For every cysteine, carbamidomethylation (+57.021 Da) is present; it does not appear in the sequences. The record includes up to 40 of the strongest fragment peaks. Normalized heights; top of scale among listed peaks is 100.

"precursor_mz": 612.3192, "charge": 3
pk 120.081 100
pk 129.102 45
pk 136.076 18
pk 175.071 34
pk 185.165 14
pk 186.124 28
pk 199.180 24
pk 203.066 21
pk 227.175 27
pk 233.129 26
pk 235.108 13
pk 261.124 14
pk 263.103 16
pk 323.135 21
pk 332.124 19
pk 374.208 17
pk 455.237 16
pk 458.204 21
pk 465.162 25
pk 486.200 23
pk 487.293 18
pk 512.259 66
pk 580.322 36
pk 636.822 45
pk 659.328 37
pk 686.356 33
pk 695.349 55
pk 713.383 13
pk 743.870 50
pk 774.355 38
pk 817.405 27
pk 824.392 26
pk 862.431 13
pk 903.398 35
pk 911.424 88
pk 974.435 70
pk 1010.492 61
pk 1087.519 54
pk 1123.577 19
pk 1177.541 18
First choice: [-18.0106]-ENPYLLIVSEN[+0.9840]GYGKR (confidence 99%)
Mods: cyclisation to pyroglutamate on the N-terminus and deamidation on N11 | Molecular formula: C83H127N21O26 | Calculated mass: 1833.9261 Da | Mass error: +5.3 ppm | Intensity explained: 32% | Neutral mass: 1833.936 Da
Fragment annotation: 911.42: y8; 1010.49: y9; 695.35: y6; 580.32: y5; 824.39: y7; 465.16: internal-EN[+0.9840]GY; 486.20: b4; 458.20: a4; 323.14: b3; 1123.58: y10; 136.08: imm(Y); 487.29: internal-PYLL; 374.21: internal-PYL

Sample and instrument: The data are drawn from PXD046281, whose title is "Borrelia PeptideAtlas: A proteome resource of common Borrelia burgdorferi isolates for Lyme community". The material is from Borreliella burgdorferi. Sample conditions: run type: fraction series; strain: B31-5A4; extract: total proteome, high pH reversed-phase fractionation; fraction: fraction 2.